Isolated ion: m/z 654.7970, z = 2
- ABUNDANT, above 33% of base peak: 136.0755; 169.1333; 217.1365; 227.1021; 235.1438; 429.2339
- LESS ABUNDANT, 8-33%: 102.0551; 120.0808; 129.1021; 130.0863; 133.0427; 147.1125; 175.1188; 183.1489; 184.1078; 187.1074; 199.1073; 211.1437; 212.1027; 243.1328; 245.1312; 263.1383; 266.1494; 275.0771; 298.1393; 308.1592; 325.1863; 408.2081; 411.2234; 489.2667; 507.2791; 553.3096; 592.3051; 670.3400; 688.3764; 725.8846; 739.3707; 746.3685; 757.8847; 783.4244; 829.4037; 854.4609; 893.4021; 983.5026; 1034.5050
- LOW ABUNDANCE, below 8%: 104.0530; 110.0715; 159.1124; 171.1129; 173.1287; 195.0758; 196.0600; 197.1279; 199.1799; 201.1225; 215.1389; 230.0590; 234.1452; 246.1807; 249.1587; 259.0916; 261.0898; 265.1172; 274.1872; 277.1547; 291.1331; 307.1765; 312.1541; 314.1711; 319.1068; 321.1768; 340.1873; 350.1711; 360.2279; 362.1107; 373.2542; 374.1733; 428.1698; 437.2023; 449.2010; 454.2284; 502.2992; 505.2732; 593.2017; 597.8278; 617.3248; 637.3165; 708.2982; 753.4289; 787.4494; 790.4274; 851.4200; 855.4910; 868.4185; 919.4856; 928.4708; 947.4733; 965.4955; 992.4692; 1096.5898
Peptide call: C[Carbamidomethyl]NSC[Carbamidomethyl]VWEVVR
Estimated confidence: 90%
Modifications: carbamidomethylation on C1 and carbamidomethylation on C4
Calculated monoisotopic mass: 1307.5751 Da
Share of listed intensity explained: 9%
Bonds covered: 8 of 9
Measured neutral mass: 1307.579 Da
Fragment ions: 175.1188 is y1, 688.3764 is y5, 133.0427 is a1, 1034.5050 is y8, 102.0551 is imm(E), 275.0771 is b2, 787.4494 is y6, 947.4733 is y7, 362.1107 is b3, 502.2992 is y4, 274.1872 is y2, 373.2542 is y3
Likely also present: NPIEAIYVSSSK (2+, m/z 654.35): 147.1125 is y1, 212.1027 is b2, 234.1452 is y2, 321.1768 is y3, 325.1863 is b3, 408.2081 is y4, 454.2284 is b4, 507.2791 is y5, 670.3400 is y6, 783.4244 is y7, 854.4609 is y8, 983.5026 is y9, 1096.5898 is y10

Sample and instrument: Sample origin: Arabidopsis thaliana. Recorded for this sample: material: anthers; time: flower stage 12-15; genotype: QQS overexpression (35S:QQS-Flag); extract: anti-FLAG immunoprecipitation. The protease here was trypsin. MS instrument: LTQ | fragmentation: HCD.